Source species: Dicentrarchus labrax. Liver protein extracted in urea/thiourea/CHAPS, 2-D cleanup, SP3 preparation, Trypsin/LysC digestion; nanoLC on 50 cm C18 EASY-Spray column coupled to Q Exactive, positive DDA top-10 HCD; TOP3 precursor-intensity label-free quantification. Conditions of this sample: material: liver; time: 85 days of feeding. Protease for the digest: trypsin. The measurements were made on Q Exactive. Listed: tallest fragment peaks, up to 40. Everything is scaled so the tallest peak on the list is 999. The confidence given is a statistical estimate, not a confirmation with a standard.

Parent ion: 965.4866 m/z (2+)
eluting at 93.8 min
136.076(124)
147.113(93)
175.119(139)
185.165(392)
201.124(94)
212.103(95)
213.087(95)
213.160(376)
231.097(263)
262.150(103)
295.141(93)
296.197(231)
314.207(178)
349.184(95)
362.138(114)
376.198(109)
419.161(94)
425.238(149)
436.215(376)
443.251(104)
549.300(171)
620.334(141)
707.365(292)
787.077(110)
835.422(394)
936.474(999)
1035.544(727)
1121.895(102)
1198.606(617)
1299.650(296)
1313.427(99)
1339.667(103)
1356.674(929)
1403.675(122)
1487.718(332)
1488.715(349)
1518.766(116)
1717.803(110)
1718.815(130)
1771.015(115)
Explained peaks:
| m/z | ion |
|---|---|
| 175.12 | y1 +R |
| 262.15 | y2 +S |
| 349.18 | y3 +S |
| 436.22 | y4 +S |
| 549.30 | y5 +L |
| 620.33 | y6 +A |
| 707.37 | y7 +S |
| 835.42 | y8 +Q |
| 936.47 | y9 +T |
| 1035.54 | y10 +V |
| 1198.61 | y11 +Y |
| 1299.65 | y12 +T |
| 1356.67 | y13 +G |
| 1487.72 | y14 +M |
| 1717.80 | y16 +TE |
| 213.16 | b2 +LV |
| 314.21 | b3 +T |
| 443.25 | b4 +E |
| 296.20 | b3-H2O |
| 425.24 | b4-H2O |
| 185.17 | a2 |
| 201.12 | int VT |
| 213.09 | int TE-H2O |
| 231.10 | int TE |
| 362.14 | int TEM |
| 419.16 | int TEMG |
| 136.08 | Y immonium |
| 1488.72 | y14 iso1 |
| 1718.82 | y16 iso1 |
Candidate sequences:
1. LVTEMGTYVTQSALSSSR: very strong
PTMs: none | Molecular formula: C81H136N22O30S | Calculated monoisotopic mass: 1928.9513 Da | Intensity explained: 88% | Cleavages seen: 16 of 17 | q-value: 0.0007 | Neutral mass: 1928.959 Da | Order taken from the database: L1-V2